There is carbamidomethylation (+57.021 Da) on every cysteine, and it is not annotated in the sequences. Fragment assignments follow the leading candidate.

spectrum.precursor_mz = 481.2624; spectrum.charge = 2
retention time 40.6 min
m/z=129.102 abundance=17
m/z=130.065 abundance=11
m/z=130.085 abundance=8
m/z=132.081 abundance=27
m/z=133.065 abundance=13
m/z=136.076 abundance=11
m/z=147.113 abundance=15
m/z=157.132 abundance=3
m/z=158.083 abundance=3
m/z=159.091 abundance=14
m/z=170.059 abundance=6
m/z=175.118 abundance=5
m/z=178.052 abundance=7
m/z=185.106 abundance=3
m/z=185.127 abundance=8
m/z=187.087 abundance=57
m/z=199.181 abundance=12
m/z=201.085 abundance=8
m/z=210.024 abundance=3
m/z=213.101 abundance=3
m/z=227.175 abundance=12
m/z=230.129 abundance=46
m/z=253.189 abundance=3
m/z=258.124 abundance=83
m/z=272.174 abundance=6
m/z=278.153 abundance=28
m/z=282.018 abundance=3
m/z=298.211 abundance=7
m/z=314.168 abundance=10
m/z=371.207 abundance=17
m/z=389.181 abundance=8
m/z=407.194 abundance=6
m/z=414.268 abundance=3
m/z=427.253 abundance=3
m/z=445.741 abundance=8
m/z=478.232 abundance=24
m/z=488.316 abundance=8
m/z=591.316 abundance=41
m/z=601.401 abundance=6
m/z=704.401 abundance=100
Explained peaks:
- y1, 147.11
- y2, 278.15
- y3, 407.19
- y4, 478.23
- y5, 591.32
- y6, 704.40
- y7 2+, 445.74
- b2, 258.12
- b3, 371.21
- y1-H2O, 129.10
- y1-NH3, 130.09
- y3-H2O, 389.18
- a2, 230.13
- internal LA-CO, 157.13
- internal LA, 185.13
- internal LL-CO, 199.18
- internal AE, 201.09
- internal LL, 227.18
- internal LLA, 298.21
- internal LLAE, 427.25
- immonium W, 159.09
Peptide call: AWLLAEMK [high]
Formula: C45H72N10O11S; Calculated mass: 960.5103 Da; Mass error: -0.0 ppm; Cleavages seen: 7 of 7; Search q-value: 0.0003; Source protein: Uncharacterized protein (DDB_G0272502, Q8T268); Protein positions: 886-893; Species: Dictyostelium discoideum; Measured neutral mass: 960.510 Da; Order not shown by the fragments: none

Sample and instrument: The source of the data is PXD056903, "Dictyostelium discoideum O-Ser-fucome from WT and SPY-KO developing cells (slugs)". Taxonomy: Dictyostelium discoideum. The peptides result from digestion with trypsin. Precursors were fragmented using HCD; instrument: Q Exactive Plus.